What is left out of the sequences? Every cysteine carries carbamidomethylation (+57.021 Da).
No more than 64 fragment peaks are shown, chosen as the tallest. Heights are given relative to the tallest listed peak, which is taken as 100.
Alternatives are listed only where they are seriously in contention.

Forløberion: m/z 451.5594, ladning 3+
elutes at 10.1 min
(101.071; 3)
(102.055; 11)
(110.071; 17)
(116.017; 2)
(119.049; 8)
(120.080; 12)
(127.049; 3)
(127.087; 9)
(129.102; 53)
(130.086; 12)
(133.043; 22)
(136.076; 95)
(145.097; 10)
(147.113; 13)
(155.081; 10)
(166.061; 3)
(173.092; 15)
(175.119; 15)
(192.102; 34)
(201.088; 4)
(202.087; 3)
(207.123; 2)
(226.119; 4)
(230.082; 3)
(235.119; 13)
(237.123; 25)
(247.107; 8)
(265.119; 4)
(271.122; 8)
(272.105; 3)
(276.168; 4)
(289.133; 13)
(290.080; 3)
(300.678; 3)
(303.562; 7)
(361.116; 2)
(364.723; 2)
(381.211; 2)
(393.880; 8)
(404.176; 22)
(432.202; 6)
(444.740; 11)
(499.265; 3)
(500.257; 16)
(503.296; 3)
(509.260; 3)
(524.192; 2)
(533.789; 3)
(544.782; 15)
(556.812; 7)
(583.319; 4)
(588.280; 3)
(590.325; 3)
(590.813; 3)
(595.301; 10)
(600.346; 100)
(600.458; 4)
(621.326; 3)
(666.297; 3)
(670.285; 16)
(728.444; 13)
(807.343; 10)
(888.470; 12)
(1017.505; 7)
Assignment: YTAECKPQVTR (very strong)
Formula: C57H93N17O19S
Mass error: +0.7 ppm
Share of listed intensity explained: 60%
Cleavages seen: 9 of 10
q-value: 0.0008
Source protein: Vitronectin (VTN, P04004)
Protein positions: 54-64
Neutral mass: 1351.656 Da
Specificity: one end was not made by the enzyme
Residues whose order the peaks leave open: Q8-V9
Matched peaks: 101.071 Q immonium | 102.055 E immonium | 133.043 C(cam) immonium | 136.076 Y immonium | 145.097 int. TA-CO | 155.081 int. TA-H2O | 173.092 int. TA | 175.119 y1 | 201.088 int. AE | 226.119 int. PQ | 237.123 a2 | 247.107 b2-H2O | 265.119 b2 | 276.168 y2 | 289.133 int. CK | 290.080 int. EC | 300.678 y5²⁺ | 361.116 int. AEC | 364.723 y6²⁺ | 444.740 y7²⁺ | 500.257 y8-H2O²⁺ | 503.296 y4 | 509.260 y8²⁺ | 544.782 y9²⁺ | 583.319 y5-NH3 | 595.301 y10²⁺ | 600.346 y5 | 728.444 y6 | 888.470 y7 | 1017.505 y8

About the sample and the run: Source species: Homo sapiens. Sample conditions: material: aortic valve leaflet; extract: 4 M guanidine hydrochloride extract (core matrisome), deglycosylated. Digested with trypsin. Fragmentation by HCD; spectra measured on Q Exactive HF.